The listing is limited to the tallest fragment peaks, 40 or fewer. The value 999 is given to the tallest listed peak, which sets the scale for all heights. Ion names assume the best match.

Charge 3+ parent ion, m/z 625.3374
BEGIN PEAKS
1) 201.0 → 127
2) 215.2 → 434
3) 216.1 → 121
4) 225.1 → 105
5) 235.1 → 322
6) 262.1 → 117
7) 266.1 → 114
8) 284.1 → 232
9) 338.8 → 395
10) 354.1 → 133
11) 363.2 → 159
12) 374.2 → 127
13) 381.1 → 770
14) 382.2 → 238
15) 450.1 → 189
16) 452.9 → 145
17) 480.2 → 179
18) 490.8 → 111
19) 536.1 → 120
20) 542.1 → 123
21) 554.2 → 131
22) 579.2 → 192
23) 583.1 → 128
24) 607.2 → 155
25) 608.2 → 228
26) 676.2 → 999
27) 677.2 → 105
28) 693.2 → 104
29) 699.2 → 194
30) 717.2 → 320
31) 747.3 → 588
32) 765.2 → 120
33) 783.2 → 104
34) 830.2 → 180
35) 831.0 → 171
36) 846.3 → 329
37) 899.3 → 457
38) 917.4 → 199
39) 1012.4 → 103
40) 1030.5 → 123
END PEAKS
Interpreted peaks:
ion	m/z
b2	215.2
y2-18	266.1
y2	284.1
y3-18	363.2
y3	381.1
y3 iso1	382.2
y4	480.2
y15^3	554.2
y5	579.2
y6	693.2
b14^2	747.3
y14^2	765.2
Candidate: TLMAEHNISLANVVPHK
Certainty: 90%
Modifications: none | Elemental formula: C82H136N24O24S | Calculated monoisotopic mass: 1872.9880 Da | Intensity explained: 35% | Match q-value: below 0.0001 | Residues the ladder does not order: T1-L2, A4-A11, H16-K17

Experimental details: The sample comes from Bacillus subtilis subsp. subtilis NCIB 3610 = ATCC 6051 = DSM 10. Sample details: strain: NCIB 3610; material: pellicle biofilm cells; time: 28 h. Protease used: trypsin. Fragmentation mode: HCD. Expect fragment mass errors of up to 0.5 m/z.